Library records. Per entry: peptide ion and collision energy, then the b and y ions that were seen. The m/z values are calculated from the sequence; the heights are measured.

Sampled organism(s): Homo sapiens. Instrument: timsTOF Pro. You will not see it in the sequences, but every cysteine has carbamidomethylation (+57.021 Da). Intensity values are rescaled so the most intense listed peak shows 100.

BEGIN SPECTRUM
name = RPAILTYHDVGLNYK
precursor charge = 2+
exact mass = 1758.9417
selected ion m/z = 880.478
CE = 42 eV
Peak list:
| 424.219 | 51 | "y(3)"
| 537.303 | 52 | "y(4)"
| 551.366 | 63 | "b(5)"
| 594.325 | 100 | "y(5)"
| 693.393 | 53 | "y(6)"
| 808.420 | 6 | "y(7)"
| 815.477 | 35 | "b(7)"
| 945.479 | 70 | "y(8)"
| 1067.563 | 35 | "b(9)"
| 1166.632 | 62 | "b(10)"
END SPECTRUM

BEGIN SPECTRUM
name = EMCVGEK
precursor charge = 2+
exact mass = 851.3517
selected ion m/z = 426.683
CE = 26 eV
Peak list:
| 276.155 | 36 | "y(2)"
| 333.177 | 42 | "y(3)"
| 421.121 | 33 | "b(3)"
| 432.245 | 29 | "y(4)"
| 592.276 | 100 | "y(5)"
| 723.316 | 13 | "y(6)"
END SPECTRUM

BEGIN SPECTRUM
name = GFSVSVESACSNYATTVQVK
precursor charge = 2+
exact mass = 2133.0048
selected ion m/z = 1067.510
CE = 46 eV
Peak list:
| 374.240 | 77 | "y(3)"
| 473.308 | 90 | "y(4)"
| 574.356 | 47 | "y(5)"
| 577.298 | 98 | "b(6)"
| 675.404 | 80 | "y(6)"
| 746.441 | 64 | "y(7)"
| 909.504 | 63 | "y(8)"
| 1023.547 | 100 | "y(9)"
| 1024.440 | 57 | "b(10)"
| 1110.579 | 45 | "y(10)"
| 1428.679 | 33 | "y(13)"
END SPECTRUM

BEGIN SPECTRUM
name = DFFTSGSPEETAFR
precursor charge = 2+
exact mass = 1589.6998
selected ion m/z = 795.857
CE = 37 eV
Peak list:
| 410.171 | 100 | "b(3)"
| 494.272 | 98 | "y(4)"
| 623.315 | 45 | "y(5)"
| 655.272 | 60 | "b(6)"
| 849.410 | 78 | "y(7)"
| 936.442 | 47 | "y(8)"
| 993.464 | 74 | "y(9)"
| 1080.496 | 60 | "y(10)"
| 1181.543 | 45 | "y(11)"
END SPECTRUM

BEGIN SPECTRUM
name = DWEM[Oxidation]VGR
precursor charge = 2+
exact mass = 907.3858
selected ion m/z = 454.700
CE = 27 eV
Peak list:
| 232.140 | 99 | "y(2)"
| 331.209 | 40 | "y(3)"
| 431.156 | 35 | "b(3)"
| 478.244 | 54 | "y(4)"
| 607.287 | 100 | "y(5)"
| 793.366 | 25 | "y(6)"
END SPECTRUM

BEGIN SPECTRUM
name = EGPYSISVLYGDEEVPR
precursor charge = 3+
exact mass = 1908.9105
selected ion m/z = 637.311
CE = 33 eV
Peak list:
| 371.240 | 61 | "y(3)"
| 500.283 | 57 | "y(4)"
| 534.219 | 26 | "b(5)"
| 629.325 | 32 | "y(5)"
| 732.372 | 29 | "y(13)++"
| 734.336 | 33 | "b(7)"
| 744.352 | 21 | "y(6)"
| 801.374 | 66 | "y(7)"
| 833.404 | 81 | "b(8)"
| 964.437 | 100 | "y(8)"
| 1077.521 | 59 | "y(9)"
| 1109.551 | 14 | "b(10)"
| 1176.589 | 5 | "y(10)"
END SPECTRUM

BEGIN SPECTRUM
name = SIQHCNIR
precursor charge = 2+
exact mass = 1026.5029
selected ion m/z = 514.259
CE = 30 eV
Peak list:
| 288.203 | 28 | "y(2)"
| 329.182 | 37 | "b(3)"
| 402.246 | 36 | "y(3)"
| 562.277 | 47 | "y(4)"
| 699.336 | 100 | "y(5)"
| 827.394 | 31 | "y(6)"
| 853.398 | 29 | "b(7)"
| 940.478 | 16 | "y(7)"
END SPECTRUM

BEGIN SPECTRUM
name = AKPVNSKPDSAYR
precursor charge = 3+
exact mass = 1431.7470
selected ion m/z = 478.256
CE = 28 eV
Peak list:
| 462.233 | 52 | "y(8)++"
| 469.259 | 100 | "b(9)++"
| 617.315 | 54 | "y(11)++"
| 708.331 | 50 | "y(6)"
| 836.426 | 55 | "y(7)"
| 923.458 | 32 | "y(8)"
| 1037.501 | 56 | "y(9)"
| 1136.569 | 7 | "y(10)"
END SPECTRUM